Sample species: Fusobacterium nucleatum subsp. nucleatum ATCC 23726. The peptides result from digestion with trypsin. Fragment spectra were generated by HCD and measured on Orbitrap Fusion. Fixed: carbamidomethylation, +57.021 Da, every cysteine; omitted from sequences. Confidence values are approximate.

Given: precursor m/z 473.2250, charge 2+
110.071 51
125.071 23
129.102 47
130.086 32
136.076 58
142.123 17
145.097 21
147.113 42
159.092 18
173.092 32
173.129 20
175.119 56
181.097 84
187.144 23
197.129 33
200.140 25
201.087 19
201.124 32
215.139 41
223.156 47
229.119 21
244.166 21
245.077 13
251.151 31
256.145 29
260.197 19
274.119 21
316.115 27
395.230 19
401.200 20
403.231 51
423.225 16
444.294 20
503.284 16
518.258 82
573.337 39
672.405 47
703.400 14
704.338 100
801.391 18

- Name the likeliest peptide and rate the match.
  GSPWDLDR - 99%

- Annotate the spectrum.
  W immonium = 159.092, y1 = 175.119, y6^2 = 401.200, y3 = 403.231, y4 = 518.258, y5 = 704.338, y6 = 801.391

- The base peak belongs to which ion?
  m/z 704.338 is labelled y5, which refers to the last 5 residues (WDLDR), charge 1+.